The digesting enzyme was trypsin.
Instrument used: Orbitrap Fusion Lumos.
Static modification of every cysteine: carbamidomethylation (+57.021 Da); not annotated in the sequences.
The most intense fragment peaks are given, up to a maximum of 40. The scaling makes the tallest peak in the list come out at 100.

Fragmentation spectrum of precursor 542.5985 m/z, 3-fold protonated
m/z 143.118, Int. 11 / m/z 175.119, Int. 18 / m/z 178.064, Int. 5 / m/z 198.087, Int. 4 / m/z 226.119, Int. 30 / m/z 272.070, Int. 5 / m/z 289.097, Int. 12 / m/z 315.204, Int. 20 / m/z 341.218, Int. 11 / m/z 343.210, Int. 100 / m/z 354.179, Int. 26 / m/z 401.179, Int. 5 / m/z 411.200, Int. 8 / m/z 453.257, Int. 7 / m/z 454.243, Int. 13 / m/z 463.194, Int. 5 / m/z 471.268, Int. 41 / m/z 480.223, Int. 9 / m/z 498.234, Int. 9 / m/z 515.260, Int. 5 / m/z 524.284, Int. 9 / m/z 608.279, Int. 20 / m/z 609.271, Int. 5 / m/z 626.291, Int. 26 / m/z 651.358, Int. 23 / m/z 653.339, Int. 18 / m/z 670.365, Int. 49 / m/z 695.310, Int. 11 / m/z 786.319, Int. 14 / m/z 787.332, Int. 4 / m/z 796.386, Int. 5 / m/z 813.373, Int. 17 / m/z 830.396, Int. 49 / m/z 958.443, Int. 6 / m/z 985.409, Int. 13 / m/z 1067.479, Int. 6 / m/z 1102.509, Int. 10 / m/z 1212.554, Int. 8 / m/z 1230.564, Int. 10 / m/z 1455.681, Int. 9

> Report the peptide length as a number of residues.
It has 15 residues.

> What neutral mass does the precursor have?
Multiplying (m/z − 1.00728) by 3 gives a neutral mass of 1624.774 Da.

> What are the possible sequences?
VAPQQGSQCQAQPAR - 99%

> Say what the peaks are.
175.12: y1 | 343.21: y3 | 471.27: y4 | 670.37: y6 | 830.40: y7 | 1102.51: y10 | 1230.56: y11 | 1455.68: y13 | 524.28: b5 | 453.26: y4-H2O | 454.24: y4-NH3 | 653.34: y6-NH3 | 813.37: y7-NH3 | 1212.55: y11-H2O | 143.12: a2 | 226.12: internal PQ | 289.10: internal QC | 354.18: internal PQQ | 401.18: internal QQGS | 411.20: internal PQQG | 498.23: internal PQQGS | 626.29: internal PQQGSQ